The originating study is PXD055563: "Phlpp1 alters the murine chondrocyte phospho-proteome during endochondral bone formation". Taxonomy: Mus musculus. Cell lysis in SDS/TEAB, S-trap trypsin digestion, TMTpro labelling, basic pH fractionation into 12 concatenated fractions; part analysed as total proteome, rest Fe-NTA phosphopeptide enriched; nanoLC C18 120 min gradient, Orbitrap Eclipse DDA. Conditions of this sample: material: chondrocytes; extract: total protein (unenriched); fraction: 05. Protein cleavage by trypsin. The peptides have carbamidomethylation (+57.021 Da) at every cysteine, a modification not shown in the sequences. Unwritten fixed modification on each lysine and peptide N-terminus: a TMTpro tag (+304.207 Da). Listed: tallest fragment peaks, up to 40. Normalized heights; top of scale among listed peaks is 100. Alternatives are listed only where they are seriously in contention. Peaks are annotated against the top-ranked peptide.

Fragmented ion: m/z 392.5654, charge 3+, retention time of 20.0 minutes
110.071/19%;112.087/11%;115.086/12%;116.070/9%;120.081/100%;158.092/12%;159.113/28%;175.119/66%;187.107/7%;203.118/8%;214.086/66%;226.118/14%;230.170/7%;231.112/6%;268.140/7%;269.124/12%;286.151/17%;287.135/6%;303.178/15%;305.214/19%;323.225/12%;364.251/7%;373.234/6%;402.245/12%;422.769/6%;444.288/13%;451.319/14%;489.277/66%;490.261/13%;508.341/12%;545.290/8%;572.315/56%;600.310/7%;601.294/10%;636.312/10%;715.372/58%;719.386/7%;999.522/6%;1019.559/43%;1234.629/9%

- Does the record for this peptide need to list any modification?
  No, there is none to report.

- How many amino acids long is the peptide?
  Residue count: 7.

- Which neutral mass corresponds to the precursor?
  By the relation M = (m/z − 1.00728) × 3, M is 1174.674 Da.

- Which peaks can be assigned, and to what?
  {"175.12": "y1 +R", "490.26": "y4 +SVE", "715.37": "y6 +PQ", "158.09": "y1-NH3", "286.15": "y2-H2O", "287.14": "y2-NH3", "600.31": "y5-H2O", "601.29": "y5-NH3", "112.09": "imm. R-NH3", "305.21": "whole tag"}

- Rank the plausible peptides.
  RPQSVER
Estimated probability: 0.98
Also possible: none found

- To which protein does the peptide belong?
  Etoposide-induced protein 2.4 (Ei24, Q61070), residues 53 to 59.